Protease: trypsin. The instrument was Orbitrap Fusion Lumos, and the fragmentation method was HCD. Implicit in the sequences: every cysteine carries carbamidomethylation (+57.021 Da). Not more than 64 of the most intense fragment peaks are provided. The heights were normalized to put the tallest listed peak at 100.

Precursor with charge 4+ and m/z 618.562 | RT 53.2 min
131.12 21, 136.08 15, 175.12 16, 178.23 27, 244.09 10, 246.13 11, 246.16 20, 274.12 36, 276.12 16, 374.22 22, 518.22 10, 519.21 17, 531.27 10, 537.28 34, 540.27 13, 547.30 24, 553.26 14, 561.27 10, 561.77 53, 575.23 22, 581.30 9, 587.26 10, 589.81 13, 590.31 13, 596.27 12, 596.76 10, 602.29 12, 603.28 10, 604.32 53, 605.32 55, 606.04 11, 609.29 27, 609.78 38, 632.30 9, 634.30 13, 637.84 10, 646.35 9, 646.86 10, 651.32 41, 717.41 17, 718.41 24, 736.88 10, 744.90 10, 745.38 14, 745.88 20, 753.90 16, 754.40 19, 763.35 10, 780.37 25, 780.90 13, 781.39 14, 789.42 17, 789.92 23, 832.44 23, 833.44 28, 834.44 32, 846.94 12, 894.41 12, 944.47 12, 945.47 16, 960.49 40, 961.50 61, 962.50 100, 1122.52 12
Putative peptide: QGQPIRFDHVITNANENYQAR
Probability: 0.99
Mods: none
Matched intensity: 30%
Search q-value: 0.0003
Peak identities:
651.32 → y5+
537.28 → y4+
780.37 → y6+
789.92 → b14++ isotope
374.22 → y3+
246.16 → y2+
754.40 → b13++ isotope
789.42 → b14++
175.12 → y1+
753.90 → b13++
136.08 → imm(Y)
745.38 → b13-NH3++
590.31 → b10++ isotope
540.27 → b9++
634.30 → y5-NH3+
589.81 → b10++
780.90 → b14-NH3++
894.41 → y7+
637.84 → b11-NH3++
531.27 → b9-H2O++
744.90 → b13-H2O++
646.86 → b11++ isotope
763.35 → y6-NH3+
581.30 → b10-NH3++
646.35 → b11++
Probable co-eluting peptide: LCQDLGPGAFR/2 at m/z 617.31, with b2+ 274.12, y5+ 547.30, y6+ 604.32, y7+ 717.41, y8+ 832.44, y9+ 960.49